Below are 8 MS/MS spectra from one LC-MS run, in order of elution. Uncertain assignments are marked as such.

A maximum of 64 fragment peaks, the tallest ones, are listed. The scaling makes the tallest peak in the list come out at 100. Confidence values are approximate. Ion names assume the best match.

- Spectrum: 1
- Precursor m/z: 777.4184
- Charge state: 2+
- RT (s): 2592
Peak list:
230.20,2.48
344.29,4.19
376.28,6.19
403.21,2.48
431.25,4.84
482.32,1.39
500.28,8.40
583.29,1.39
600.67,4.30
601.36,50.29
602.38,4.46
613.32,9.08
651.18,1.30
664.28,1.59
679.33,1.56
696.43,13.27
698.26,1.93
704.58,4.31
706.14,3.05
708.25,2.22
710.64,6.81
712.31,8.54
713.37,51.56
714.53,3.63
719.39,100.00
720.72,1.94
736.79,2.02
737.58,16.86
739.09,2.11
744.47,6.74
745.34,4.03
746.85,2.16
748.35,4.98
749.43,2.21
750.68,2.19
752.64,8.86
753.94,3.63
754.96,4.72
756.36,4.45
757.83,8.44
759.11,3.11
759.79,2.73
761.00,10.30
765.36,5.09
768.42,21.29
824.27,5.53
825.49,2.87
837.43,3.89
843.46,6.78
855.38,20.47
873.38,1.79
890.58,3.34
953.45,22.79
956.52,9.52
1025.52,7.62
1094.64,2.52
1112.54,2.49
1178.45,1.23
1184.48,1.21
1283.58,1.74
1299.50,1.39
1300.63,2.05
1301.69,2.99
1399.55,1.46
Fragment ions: y1 +K(+229.16) at 376.28, y3 +PQ at 601.36, y5 +LE at 843.46, y6 +L at 956.52, b1 +(+229.16)-N at 344.29, b2 +S at 431.25, b5 +S(+79.97)LL at 824.27, b6 +E at 953.45, b8 +PQ at 1178.45, y4-H2O at 712.31, y4-NH3 at 713.37, y7-H3PO4 at 1025.52, y8-H3PO4 at 1112.54, b3-H3PO4 at 500.28, b4-H3PO4 at 613.32, b6-H3PO4 at 855.38, a2 at 403.21, p-H2O 2+ at 768.42, y3 13C at 602.38, y4-NH3 13C at 714.53
Rank 1: (+229.16)-NSS(+79.97)LLEPQK(+229.16) [firm]
Formula: C59[13C]8H115N14[15N]2O23P
Bond coverage: 7 of 8
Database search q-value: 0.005
Observed mass: 1552.822 Da

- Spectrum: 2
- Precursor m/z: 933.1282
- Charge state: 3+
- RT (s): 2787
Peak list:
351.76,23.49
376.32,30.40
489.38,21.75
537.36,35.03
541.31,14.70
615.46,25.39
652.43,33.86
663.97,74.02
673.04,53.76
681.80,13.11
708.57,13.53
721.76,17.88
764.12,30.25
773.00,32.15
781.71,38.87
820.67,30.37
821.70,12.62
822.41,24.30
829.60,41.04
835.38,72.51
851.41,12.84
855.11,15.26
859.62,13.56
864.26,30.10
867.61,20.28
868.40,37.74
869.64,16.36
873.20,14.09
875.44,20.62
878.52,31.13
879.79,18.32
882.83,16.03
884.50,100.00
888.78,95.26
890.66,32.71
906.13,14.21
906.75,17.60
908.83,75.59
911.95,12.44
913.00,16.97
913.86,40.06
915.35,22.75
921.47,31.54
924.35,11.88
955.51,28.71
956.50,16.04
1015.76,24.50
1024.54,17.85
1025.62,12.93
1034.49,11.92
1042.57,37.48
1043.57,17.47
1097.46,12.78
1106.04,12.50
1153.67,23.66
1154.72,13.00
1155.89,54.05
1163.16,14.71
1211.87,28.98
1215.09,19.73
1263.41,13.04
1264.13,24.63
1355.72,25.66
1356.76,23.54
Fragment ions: y1 +K(+229.16) at 376.32, y2 +I at 489.38, y3 +Y at 652.43, y5 +SE at 868.40, y6 +S at 955.51, y7 +S at 1042.57, y10 +AEL at 1355.72, b2 2+ +(+229.16)-K(+229.16)D at 351.76, b5 2+ +NQE at 537.36, b8 2+ +SS(+79.97)D at 721.76, b11 2+ +AEL at 878.52, b17 2+ at 1211.87, b7-H3PO4 2+ at 615.46, b8-H3PO4 2+ at 673.04, b9-H3PO4 2+ at 708.57, b10-H3PO4 2+ at 773.00, b11-H3PO4 2+ at 829.60, b12-H3PO4 2+ at 873.20, b12-H2O 2+ at 913.00, y7-H2O or b15-H3PO4 2+ at 1024.54, y17 2+ or b16-H3PO4 2+ at 1106.04, y6 13C at 956.50, y7 13C at 1043.57, y10 13C at 1356.76
Rank 1: (+229.16)-K(+229.16)DNQESS(+79.97)DAELSSSEYIK(+229.16) [tentative]; alternatively (+229.16)-K(+229.16)DNQES(+79.97)SDAELSSSEYIK(+229.16) [tentative]
Positional isomers that this scan does not fully resolve.
Observed mass: 2796.363 Da

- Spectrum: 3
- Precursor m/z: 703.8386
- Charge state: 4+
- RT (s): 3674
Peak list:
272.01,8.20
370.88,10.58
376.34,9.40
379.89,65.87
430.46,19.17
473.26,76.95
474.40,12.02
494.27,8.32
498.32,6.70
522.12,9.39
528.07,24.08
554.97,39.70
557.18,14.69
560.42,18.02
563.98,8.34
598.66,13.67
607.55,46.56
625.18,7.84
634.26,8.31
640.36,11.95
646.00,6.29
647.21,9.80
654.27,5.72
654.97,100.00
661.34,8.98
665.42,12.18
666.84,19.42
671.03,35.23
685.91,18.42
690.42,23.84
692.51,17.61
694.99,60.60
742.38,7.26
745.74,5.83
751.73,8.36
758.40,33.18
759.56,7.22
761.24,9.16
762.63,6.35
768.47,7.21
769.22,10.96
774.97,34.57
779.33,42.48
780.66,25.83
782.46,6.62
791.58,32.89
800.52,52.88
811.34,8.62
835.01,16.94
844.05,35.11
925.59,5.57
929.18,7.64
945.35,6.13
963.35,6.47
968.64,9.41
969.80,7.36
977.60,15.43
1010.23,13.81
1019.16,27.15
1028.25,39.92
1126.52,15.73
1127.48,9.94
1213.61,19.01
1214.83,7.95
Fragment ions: y1 +K(+229.16) at 376.34, y2 +P at 473.26, y3 +S at 560.42, y4 +T at 661.34, y5 +P at 758.40, y5 2+ at 379.89, y6 2+ +T at 430.46, y12 2+ at 800.52, y13 2+ +S at 844.05, y14 2+ +Y at 925.59, b2 +(+229.16)-YT at 494.27, b4 +PT at 692.51, b5 +S at 779.33, b7 +PS at 963.35, b8 +Y at 1126.52, b8 2+ at 563.98, b9 +S at 1213.61, b15 2+ at 977.60, b16 2+ +T at 1028.25, y13-H2O 2+ at 835.01, b7-H2O at 945.35, b11-H2O 2+ at 690.42, b13-H3PO4 2+ at 782.46, b16-H2O 2+ at 1019.16, y11 2+ or y12-H3PO4 2+ at 751.73, y2 13C at 474.40, y5 13C at 759.56, b8 13C at 1127.48
Rank 1: (+229.16)-YTPTSPSYSPSS(+79.97)PEYTPTSPK(+229.16) [tentative]; alternatively (+229.16)-YTPTSPSYSPS(+79.97)SPEYTPTSPK(+229.16) [speculative]; alternatively (+229.16)-YTPTSPSYS(+79.97)PSSPEYTPTSPK(+229.16) [speculative]; alternatively (+229.16)-YTPTSPSYSPSSPEY(+79.97)TPTSPK(+229.16) [speculative]
Positional isomers that this scan does not fully resolve.
Observed mass: 2811.325 Da

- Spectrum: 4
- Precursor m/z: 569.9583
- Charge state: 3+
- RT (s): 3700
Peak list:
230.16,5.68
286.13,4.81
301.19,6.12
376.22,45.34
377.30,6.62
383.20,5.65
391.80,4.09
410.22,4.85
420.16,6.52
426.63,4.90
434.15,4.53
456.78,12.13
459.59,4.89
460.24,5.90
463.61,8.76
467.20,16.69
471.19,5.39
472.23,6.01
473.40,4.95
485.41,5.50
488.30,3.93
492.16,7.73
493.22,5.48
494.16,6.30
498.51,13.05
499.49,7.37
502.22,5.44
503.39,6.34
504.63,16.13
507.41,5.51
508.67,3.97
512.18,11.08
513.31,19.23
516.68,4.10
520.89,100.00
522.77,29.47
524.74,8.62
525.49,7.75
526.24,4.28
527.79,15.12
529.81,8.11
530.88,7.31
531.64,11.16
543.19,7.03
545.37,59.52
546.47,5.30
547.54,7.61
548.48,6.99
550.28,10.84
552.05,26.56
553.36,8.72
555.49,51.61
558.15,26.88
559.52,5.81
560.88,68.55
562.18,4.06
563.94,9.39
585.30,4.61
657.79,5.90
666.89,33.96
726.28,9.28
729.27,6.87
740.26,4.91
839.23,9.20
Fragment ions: y1 +K(+229.16) at 376.22, b4 at 726.28, b5 +L at 839.23, b6 2+ +S at 463.61, b7 2+ +D at 520.89, b9 2+ +QY at 666.89, b7-H3PO4 2+ at 472.23, b7-H2O 2+ at 512.18, p-H2O 3+ at 563.94, y1 13C at 377.30
Rank 1: (+229.16)-SIS(+79.97)ELSDQYK(+229.16) [tentative]; alternatively (+229.16)-S(+79.97)ISELSDQYK(+229.16) [speculative]
Positional isomers that this scan does not fully resolve.
Observed mass: 1706.853 Da

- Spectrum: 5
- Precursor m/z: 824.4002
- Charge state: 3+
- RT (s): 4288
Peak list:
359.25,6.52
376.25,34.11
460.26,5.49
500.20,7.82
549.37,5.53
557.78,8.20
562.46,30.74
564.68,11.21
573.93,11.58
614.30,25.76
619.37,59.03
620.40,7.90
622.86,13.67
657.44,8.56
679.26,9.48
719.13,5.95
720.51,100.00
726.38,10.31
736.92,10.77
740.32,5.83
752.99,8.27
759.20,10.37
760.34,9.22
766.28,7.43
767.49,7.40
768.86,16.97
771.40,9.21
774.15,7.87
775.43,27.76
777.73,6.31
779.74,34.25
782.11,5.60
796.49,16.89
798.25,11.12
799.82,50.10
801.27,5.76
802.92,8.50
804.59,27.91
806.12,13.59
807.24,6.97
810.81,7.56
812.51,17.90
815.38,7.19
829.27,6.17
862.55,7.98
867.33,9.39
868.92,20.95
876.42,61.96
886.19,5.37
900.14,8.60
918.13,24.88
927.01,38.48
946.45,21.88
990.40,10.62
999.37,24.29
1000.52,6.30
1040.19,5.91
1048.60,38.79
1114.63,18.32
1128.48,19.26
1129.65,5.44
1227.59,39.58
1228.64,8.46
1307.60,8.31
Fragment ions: y1 +K(+229.16) at 376.25, y2 +W at 562.46, y3 +G at 619.37, y4 +T at 720.51, y8 at 990.40, y10 2+ +SS(+79.97) at 622.86, y11 2+ +I at 679.26, y12 2+ +D at 736.92, b4 at 657.44, b8 at 1114.63, b9 +I at 1227.59, b13 2+ at 798.25, b16 2+ +GVT at 927.01, b18 2+ +GW at 1048.60, y10-H3PO4 2+ at 573.93, b15-H2O 2+ at 867.33, b16-H2O 2+ at 918.13, b17-H2O 2+ at 946.45, y6 or b15 2+ at 876.42, b7 or b18-H3PO4 2+ at 999.37, y3 13C at 620.40, b9 13C at 1228.64
Rank 1: (+229.16)-EPNSENVDISS(+79.97)GGGVTGWK(+229.16) [fair]; alternatively (+229.16)-EPNSENVDIS(+79.97)SGGGVTGWK(+229.16) [speculative]
Positional isomers that this scan does not fully resolve.
Observed mass: 2470.179 Da

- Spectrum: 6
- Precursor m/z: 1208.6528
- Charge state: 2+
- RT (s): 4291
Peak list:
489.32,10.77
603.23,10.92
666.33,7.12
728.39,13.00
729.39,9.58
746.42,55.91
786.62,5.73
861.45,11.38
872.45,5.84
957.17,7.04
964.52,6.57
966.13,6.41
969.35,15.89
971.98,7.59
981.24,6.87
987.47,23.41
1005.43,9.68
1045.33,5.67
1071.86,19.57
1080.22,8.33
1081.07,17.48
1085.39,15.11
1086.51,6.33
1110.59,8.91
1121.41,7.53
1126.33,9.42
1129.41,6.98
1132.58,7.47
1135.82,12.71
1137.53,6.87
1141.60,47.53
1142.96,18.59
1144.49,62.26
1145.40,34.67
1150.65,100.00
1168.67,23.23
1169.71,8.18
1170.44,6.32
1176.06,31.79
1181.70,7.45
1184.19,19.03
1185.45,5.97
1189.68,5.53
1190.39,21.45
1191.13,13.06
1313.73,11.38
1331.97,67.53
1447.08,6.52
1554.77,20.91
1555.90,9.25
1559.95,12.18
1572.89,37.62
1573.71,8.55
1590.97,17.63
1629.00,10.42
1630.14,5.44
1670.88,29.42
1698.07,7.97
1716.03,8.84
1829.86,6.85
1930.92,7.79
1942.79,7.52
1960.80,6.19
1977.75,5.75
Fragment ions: y2 +LK(+229.16) at 489.32, y4 +QE at 746.42, y5 +D at 861.45, y7 +K(+229.16)L at 1331.97, y7 2+ at 666.33, y9 +LD at 1559.95, b4 at 603.23, b8 at 1085.39, b11 +K(+229.16)LD at 1670.88, b13 2+ +QE at 964.52, y4-H2O at 728.39, y7-H2O at 1313.73, y10-H3PO4 at 1629.00, y11-H3PO4 at 1716.03, y13-H3PO4 2+ at 966.13, b7-H3PO4 at 872.45, b8-H3PO4 at 987.47, b11-H3PO4 at 1572.89, b13-H3PO4 at 1829.86, b8 13C at 1086.51, b11-H3PO4 13C at 1573.71, y10-H3PO4 13C at 1630.14
Rank 1: (+229.16)-SASQSS(+79.97)LDK(+229.16)LDQELK(+229.16) [tentative]; alternatively (+229.16)-SASQS(+79.97)SLDK(+229.16)LDQELK(+229.16) [speculative]; alternatively (+229.16)-SAS(+79.97)QSSLDK(+229.16)LDQELK(+229.16) [speculative]; alternatively (+229.16)-S(+79.97)ASQSSLDK(+229.16)LDQELK(+229.16) [speculative]
Positional isomers that this scan does not fully resolve.
Observed mass: 2415.291 Da

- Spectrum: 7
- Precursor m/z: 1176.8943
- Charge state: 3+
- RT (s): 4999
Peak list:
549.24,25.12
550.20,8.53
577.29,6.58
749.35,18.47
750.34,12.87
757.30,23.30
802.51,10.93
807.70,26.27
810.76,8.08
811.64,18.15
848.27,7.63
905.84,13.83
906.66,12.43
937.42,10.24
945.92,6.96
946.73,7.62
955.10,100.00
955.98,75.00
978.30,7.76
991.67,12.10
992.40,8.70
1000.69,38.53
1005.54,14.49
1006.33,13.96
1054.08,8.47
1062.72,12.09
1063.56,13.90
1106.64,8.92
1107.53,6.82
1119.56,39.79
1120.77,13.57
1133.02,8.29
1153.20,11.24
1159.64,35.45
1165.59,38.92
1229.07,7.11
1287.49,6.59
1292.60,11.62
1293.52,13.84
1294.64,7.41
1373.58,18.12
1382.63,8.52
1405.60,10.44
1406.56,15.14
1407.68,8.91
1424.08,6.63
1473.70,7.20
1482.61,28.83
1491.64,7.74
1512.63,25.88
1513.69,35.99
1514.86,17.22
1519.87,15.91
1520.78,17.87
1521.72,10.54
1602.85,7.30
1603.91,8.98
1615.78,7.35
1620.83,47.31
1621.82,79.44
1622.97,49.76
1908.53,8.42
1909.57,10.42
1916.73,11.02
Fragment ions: y5 at 549.24, y7 +TV at 749.35, y11 at 1119.56, y14 +PES(+79.97) at 1512.63, y14 2+ at 757.30, y18 2+ at 955.10, y20 2+ +NT at 1062.72, b3 +(+229.16)-AEF at 577.29, b8 at 992.40, b9 +N at 1106.64, b11 +SV at 1292.60, b12 +L at 1405.60, b13 +N at 1519.87, b14 +T at 1620.83, y18-H2O 2+ at 945.92, y22-H2O 2+ at 1159.64, b14-H2O at 1602.85, a10 at 1165.59, y19 2+ or y10-NH3 at 1005.54, y5 13C at 550.20, b9 13C at 1107.53, b13 13C at 1520.78
Rank 1: (+229.16)-AEFPSSGSNSVLNTPPTTPES(+79.97)PSSVTVTEGSR [fair]; alternatively (+229.16)-AEFPSSGSNSVLNTPPTTPESPS(+79.97)SVTVTEGSR [speculative]; alternatively (+229.16)-AEFPSSGSNSVLNTPPTTPESPSS(+79.97)VTVTEGSR [speculative]
Positional isomers that this scan does not fully resolve.
Observed mass: 3527.661 Da

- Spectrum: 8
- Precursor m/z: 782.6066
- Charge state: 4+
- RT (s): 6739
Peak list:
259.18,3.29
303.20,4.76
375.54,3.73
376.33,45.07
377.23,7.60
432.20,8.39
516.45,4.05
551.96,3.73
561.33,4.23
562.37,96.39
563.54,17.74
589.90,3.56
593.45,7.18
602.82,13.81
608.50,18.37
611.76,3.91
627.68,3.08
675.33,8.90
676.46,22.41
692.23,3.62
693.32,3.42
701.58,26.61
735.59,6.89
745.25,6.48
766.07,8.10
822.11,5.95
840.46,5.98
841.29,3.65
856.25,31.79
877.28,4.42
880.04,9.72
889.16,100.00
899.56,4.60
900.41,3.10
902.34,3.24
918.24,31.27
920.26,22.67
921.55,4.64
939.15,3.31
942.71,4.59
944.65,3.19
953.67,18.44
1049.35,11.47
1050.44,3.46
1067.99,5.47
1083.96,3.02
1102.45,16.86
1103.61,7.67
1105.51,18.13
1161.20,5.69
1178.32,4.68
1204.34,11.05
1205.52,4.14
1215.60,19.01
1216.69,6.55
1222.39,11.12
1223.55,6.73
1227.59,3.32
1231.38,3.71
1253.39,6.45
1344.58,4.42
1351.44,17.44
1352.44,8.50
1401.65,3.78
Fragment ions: y1 +K(+229.16) at 376.33, y2 +W at 562.37, y3 +L at 675.33, y12 2+ at 840.46, y13 2+ +P at 889.16, y14 2+ +E at 953.67, b2 +(+42.01)-ME at 303.20, b3 +E at 432.20, b7 at 939.15, b10 +PSV at 1222.39, b11 +E at 1351.44, y13-H2O 2+ at 880.04, b10-H2O at 1204.34, b11-H3PO4 at 1253.39, y1 13C at 377.23, y2 13C at 563.54, b10-H2O 13C at 1205.52, b10 13C at 1223.55, b11 13C at 1352.44
Rank 1: (+42.01)-MEEPQS(+79.97)DPSVEPPLSQETFSDLWK(+229.16) [good]; alternatively (+42.01)-MEEPQSDPS(+79.97)VEPPLSQETFSDLWK(+229.16) [speculative]
Positional isomers that this scan does not fully resolve.
Formula: C132[13C]4H205N29[15N]O50PS
Bond coverage: 9 of 23
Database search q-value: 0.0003
Observed mass: 3126.397 Da

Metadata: The sample originates from Homo sapiens. Conditions of this sample: strain: HEK293T; material: cells; extract: phosphopeptide enrichment (Fe-NTA); fraction: 5. The protease used was trypsin. These are CID spectra acquired on Orbitrap Fusion Lumos. MS2 resolution: low (0.5 m/z tolerance).